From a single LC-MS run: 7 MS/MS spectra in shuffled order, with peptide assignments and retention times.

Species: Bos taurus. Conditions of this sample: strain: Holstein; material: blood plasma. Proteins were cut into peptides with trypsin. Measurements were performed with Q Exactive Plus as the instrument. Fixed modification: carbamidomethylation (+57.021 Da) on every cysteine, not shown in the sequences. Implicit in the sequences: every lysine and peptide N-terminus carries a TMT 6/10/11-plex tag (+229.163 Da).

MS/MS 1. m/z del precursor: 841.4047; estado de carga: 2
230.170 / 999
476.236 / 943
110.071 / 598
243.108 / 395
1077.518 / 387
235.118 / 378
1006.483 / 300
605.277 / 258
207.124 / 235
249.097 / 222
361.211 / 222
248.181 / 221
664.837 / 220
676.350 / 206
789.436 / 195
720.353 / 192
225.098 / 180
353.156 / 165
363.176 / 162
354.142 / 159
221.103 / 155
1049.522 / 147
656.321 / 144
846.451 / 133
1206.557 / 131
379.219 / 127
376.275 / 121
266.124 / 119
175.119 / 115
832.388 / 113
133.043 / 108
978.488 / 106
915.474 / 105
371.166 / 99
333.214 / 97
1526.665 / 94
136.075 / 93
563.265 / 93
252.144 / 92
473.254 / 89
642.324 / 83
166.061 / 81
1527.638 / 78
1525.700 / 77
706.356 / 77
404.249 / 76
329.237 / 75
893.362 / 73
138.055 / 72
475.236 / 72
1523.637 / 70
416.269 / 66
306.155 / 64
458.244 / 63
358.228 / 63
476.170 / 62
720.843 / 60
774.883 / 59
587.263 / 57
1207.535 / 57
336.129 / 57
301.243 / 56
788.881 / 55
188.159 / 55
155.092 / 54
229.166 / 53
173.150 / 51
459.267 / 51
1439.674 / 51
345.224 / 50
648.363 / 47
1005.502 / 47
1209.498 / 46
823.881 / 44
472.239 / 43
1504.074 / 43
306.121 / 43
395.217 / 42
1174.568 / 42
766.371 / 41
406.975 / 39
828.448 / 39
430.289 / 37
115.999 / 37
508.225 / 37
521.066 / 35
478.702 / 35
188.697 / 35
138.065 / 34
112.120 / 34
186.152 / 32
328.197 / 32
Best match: MN[+0.9840]SLLGCAPHQHS [0.99]
Explained peaks: [(243.108, "y2"), (371.166, "y3"), (508.225, "y4"), (605.277, "y5"), (893.362, "y8"), (1206.557, "y11"), (361.211, "b1"), (476.236, "b2"), (563.265, "b3"), (676.350, "b4"), (789.436, "b5"), (846.451, "b6"), (1006.483, "b7"), (1077.518, "b8"), (1174.568, "b9"), (656.321, "b10^2"), (1439.674, "b11"), (720.353, "b11^2"), (788.881, "b12^2"), (225.098, "y2-H2O"), (353.156, "y3-H2O"), (354.142, "y3-NH3"), (587.263, "y5-H2O"), (828.448, "b6-H2O"), (333.214, "a1"), (978.488, "a7"), (1049.522, "a8"), (832.388, "precursor-H2O^2"), (207.124, "internal PH-CO"), (235.118, "internal PH"), (266.124, "internal HQ"), (306.155, "internal APH"), (363.176, "internal PHQ"), (110.071, "immonium H"), (133.043, "immonium C(cam)"), (230.170, "whole tag")]
Eluted at 58.5 min

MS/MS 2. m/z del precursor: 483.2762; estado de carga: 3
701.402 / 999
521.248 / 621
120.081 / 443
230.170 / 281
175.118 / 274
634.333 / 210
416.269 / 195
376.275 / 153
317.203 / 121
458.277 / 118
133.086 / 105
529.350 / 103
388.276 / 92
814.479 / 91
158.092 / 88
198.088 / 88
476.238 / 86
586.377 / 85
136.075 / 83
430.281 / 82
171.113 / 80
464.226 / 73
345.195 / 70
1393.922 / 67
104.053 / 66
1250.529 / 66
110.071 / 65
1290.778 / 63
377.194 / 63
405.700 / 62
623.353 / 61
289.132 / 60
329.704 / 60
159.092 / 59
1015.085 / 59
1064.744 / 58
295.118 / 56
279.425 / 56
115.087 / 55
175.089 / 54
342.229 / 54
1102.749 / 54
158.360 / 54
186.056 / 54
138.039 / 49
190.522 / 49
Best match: SVLGDILGSAMR [0.99]
Explained peaks: [(175.118, "y1"), (377.194, "y3"), (464.226, "y4"), (521.248, "y5"), (634.333, "y6"), (317.203, "b1"), (416.269, "b2"), (529.350, "b3"), (586.377, "b4"), (701.402, "b5"), (814.479, "b6"), (158.092, "y1-NH3"), (289.132, "y2-NH3"), (388.276, "a2"), (171.113, "internal LG"), (104.053, "immonium M"), (230.170, "whole tag")]
Eluted at 94.1 min

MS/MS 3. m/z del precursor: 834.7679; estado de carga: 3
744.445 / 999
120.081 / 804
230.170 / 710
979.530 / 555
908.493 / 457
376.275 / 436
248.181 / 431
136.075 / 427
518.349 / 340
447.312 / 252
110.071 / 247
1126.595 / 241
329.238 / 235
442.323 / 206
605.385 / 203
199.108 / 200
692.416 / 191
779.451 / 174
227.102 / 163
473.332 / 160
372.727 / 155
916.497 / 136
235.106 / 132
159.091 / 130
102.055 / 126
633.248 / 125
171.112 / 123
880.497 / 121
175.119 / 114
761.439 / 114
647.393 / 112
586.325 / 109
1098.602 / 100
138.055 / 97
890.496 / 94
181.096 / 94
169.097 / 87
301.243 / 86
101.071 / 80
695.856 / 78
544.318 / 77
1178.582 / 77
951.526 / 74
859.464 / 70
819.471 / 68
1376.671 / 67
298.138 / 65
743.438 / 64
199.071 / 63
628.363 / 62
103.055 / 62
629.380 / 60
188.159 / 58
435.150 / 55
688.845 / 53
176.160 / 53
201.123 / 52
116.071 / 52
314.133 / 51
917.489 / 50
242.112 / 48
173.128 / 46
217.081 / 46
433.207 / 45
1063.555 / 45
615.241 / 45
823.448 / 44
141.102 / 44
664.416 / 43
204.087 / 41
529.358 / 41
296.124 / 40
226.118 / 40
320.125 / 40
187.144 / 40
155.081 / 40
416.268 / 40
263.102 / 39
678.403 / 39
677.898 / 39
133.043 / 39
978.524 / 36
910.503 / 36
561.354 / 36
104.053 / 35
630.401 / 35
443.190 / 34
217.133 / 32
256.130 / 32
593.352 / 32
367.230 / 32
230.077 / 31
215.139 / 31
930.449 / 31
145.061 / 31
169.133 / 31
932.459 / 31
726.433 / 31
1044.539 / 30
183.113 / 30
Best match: VLYSSEAFPTN[+0.9840]FGDPEAAK [0.98]
Explained peaks: [(376.275, "y1"), (447.312, "y2"), (518.349, "y3"), (647.393, "y4"), (744.445, "y5"), (372.727, "y5^2"), (859.464, "y6"), (916.497, "y7"), (1063.555, "y8"), (1178.582, "y9"), (688.845, "y11^2"), (329.238, "b1"), (442.323, "b2"), (605.385, "b3"), (692.416, "b4"), (779.451, "b5"), (908.493, "b6"), (979.530, "b7"), (1126.595, "b8"), (629.380, "y4-H2O"), (726.433, "y5-H2O"), (761.439, "b5-H2O"), (301.243, "a1"), (880.497, "a6"), (1098.602, "a8"), (171.112, "internal PT-CO"), (181.096, "internal PT-H2O"), (199.071, "internal SE-H2O"), (199.108, "internal PT"), (217.081, "internal SE"), (227.102, "internal PE"), (235.106, "internal N[+0.9840]F-CO"), (263.102, "internal N[+0.9840]F"), (296.124, "internal PTN[+0.9840]-H2O"), (298.138, "internal PEA"), (314.133, "internal PTN[+0.9840]"), (320.125, "internal N[+0.9840]FG"), (435.150, "internal N[+0.9840]FGD"), (633.248, "internal PTN[+0.9840]FGD"), (102.055, "immonium E"), (120.081, "immonium F"), (136.075, "immonium Y"), (230.170, "whole tag")]
Eluted at 90.9 min

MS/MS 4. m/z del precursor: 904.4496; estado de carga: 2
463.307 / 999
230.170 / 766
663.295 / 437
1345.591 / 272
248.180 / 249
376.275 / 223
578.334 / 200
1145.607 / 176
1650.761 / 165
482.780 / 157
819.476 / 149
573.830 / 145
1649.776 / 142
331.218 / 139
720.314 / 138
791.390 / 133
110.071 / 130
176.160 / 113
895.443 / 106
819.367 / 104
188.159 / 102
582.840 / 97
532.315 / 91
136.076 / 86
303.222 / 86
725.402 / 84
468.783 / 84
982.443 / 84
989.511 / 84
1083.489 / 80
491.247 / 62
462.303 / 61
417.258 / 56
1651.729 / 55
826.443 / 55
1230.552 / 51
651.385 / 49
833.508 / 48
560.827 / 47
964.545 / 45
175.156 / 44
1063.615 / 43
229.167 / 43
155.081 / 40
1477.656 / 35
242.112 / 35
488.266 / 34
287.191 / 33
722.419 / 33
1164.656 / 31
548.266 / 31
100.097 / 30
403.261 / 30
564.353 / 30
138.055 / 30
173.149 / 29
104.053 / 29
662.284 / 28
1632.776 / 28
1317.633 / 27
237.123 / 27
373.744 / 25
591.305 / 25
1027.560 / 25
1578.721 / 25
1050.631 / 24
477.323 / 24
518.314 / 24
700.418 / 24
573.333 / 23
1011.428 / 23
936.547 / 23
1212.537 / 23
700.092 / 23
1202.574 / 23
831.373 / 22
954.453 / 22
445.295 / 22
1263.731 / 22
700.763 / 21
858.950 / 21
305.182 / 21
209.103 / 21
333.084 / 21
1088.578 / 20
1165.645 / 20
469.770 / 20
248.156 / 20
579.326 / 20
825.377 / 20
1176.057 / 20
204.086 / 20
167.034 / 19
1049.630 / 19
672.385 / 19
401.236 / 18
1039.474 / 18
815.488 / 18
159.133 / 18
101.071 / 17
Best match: TCGDGVYTFN[+0.9840]SK [0.99]
Explained peaks: [(376.275, "y1"), (463.307, "y2"), (578.334, "y3"), (725.402, "y4"), (826.443, "y5"), (989.511, "y6"), (1088.578, "y7"), (1145.607, "y8"), (1317.633, "y10"), (331.218, "b1"), (491.247, "b2"), (548.266, "b3"), (663.295, "b4"), (720.314, "b5"), (982.443, "b7"), (1083.489, "b8"), (1230.552, "b9"), (1345.591, "b10"), (445.295, "y2-H2O"), (303.222, "a1"), (954.453, "a7"), (1202.574, "a9"), (895.443, "precursor-H2O^2"), (333.084, "internal CGD"), (136.076, "immonium Y"), (230.170, "whole tag")]
Eluted at 66.5 min

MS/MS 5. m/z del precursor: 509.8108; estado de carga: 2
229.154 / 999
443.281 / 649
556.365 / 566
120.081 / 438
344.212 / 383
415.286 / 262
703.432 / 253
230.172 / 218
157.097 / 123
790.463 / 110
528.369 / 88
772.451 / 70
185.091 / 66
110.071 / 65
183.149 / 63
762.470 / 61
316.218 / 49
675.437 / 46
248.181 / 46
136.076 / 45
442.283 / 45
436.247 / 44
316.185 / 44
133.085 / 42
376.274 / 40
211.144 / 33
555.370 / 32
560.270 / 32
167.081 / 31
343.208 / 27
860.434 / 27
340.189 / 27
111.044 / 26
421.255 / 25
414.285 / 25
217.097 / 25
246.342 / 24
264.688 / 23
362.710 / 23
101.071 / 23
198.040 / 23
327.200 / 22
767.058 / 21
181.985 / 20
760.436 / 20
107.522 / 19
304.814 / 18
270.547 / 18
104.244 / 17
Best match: NVIFSPL [0.90]
Explained peaks: [(229.154, "y2"), (316.185, "y3"), (344.212, "b1"), (443.281, "b2"), (556.365, "b3"), (703.432, "b4"), (790.463, "b5"), (211.144, "y2-H2O"), (772.451, "b5-H2O"), (316.218, "a1"), (415.286, "a2"), (528.369, "a3"), (675.437, "a4"), (762.470, "a5"), (157.097, "internal SP-CO"), (167.081, "internal SP-H2O"), (185.091, "internal SP"), (120.081, "immonium F"), (230.172, "whole tag")]
Eluted at 95.6 min

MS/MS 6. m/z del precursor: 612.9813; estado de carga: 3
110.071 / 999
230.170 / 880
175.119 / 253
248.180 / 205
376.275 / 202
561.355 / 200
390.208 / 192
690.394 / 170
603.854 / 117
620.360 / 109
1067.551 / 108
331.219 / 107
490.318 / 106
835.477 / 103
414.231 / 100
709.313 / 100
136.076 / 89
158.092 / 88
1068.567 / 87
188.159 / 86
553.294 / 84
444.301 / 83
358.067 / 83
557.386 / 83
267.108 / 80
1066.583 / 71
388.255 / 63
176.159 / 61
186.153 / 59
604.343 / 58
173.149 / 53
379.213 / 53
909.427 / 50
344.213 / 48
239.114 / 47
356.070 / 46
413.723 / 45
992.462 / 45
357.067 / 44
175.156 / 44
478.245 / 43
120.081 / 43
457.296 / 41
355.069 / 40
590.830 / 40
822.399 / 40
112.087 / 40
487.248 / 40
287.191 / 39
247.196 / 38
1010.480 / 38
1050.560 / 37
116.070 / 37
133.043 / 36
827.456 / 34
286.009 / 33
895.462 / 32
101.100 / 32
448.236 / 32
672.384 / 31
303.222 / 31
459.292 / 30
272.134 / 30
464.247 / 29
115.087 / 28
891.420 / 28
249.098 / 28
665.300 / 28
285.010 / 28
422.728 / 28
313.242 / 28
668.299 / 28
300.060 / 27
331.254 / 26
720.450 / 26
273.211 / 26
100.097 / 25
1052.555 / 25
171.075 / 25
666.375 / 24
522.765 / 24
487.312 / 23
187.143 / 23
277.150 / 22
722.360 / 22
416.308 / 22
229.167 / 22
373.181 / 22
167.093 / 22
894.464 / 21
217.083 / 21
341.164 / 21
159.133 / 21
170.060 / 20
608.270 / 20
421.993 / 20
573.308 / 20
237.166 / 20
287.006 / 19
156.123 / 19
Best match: W[+31.9898]CTISTHEANK [0.90]
Explained peaks: [(376.275, "y1"), (490.318, "y2"), (561.355, "y3"), (690.394, "y4"), (827.456, "y5"), (414.231, "y5^2"), (448.236, "b1"), (608.270, "b2"), (709.313, "b3"), (822.399, "b4"), (909.427, "b5"), (1010.480, "b6"), (672.384, "y4-H2O"), (891.420, "b5-H2O"), (992.462, "b6-H2O"), (665.300, "b9-H2O^2"), (110.071, "immonium H"), (133.043, "immonium C(cam)"), (230.170, "whole tag")]
Eluted at 55.4 min

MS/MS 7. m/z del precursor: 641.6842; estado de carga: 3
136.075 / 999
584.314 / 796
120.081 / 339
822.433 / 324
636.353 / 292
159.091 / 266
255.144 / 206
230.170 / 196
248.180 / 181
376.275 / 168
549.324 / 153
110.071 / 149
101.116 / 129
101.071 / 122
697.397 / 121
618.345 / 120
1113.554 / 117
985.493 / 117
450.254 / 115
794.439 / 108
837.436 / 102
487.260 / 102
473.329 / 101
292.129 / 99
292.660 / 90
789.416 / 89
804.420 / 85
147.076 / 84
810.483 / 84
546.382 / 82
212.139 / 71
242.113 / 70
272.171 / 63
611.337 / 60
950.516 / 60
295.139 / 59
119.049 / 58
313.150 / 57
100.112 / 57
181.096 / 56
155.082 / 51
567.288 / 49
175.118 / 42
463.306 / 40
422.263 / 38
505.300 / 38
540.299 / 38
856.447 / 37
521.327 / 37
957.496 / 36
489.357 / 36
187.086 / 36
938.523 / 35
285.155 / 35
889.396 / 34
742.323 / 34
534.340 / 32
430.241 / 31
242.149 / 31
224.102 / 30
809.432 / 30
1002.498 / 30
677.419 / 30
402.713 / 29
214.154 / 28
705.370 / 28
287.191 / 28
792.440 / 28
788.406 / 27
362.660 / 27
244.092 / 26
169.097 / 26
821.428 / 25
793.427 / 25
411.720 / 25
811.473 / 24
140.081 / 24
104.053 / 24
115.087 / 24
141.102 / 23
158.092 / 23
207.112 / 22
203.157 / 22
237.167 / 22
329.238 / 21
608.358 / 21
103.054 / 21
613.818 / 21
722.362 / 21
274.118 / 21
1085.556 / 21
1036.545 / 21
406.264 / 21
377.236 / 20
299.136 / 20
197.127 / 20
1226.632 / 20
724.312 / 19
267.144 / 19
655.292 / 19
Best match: GYVSWYQLIPGSAPR [0.99]
Explained peaks: [(175.118, "y1"), (272.171, "y2"), (430.241, "y4"), (487.260, "y5"), (584.314, "y6"), (292.660, "y6^2"), (697.397, "y7"), (810.483, "y8"), (287.191, "b1"), (450.254, "b2"), (549.324, "b3"), (636.353, "b4"), (822.433, "b5"), (985.493, "b6"), (1113.554, "b7"), (1226.632, "b8"), (158.092, "y1-NH3"), (255.144, "y2-NH3"), (207.112, "y4-NH3^2"), (567.288, "y6-NH3"), (618.345, "b4-H2O"), (804.420, "b5-H2O"), (422.263, "a2"), (521.327, "a3"), (608.358, "a4"), (794.439, "a5"), (957.496, "a6"), (1085.556, "a7"), (141.102, "internal AP-CO"), (155.082, "internal PG"), (169.097, "internal AP"), (214.154, "internal QL-CO"), (224.102, "internal PGS-H2O"), (242.113, "internal PGS"), (242.149, "internal QL"), (274.118, "internal SW"), (292.129, "internal YQ"), (313.150, "internal PGSA"), (101.071, "immonium Q"), (136.075, "immonium Y"), (159.091, "immonium W"), (230.170, "whole tag")]
Eluted at 94.7 min